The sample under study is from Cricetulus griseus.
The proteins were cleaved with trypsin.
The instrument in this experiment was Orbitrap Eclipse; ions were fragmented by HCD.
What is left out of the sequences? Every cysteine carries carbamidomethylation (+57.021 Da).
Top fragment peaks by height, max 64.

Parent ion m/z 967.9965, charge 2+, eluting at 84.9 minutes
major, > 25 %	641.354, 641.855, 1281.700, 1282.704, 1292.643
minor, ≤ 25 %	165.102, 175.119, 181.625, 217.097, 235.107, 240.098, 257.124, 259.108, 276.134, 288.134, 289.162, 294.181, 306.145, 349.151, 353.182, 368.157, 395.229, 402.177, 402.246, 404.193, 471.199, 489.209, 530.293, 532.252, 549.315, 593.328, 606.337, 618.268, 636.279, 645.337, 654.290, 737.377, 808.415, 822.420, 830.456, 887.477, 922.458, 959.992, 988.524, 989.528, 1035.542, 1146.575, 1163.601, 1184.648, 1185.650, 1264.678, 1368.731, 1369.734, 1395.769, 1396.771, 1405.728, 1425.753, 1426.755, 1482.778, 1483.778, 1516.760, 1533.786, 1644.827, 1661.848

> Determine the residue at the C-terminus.
Arginine, R.

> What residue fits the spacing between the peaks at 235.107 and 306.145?
Taking the difference yields 71.038, in agreement with alanine (A), residue mass 71.037.

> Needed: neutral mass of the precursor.
Result 1933.978 Da; calc: (m/z − 1.00728) × 2.

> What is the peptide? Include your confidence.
{"FSAFGGSPPVTGPGSVMALR": "99%"}

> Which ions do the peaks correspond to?
y1 (175.119); b2-H2O (217.097); b2 (235.107); internal AFG (276.134); b3-H2O (288.134); internal PPV (294.181); b3 (306.145); internal FGGS (349.151); internal PPVT (395.229); b7-H2O (636.279); y13 2+ (641.354); b7 (654.290); y8 (830.456); y9 (887.477); y10 (988.524); y12 (1184.648); y13-NH3 (1264.678); y13 (1281.700); y14 (1368.731); y15 (1425.753); y16 (1482.778)

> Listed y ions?
y1, y8, y9, y10, y12, y13, y14, y15 and y16.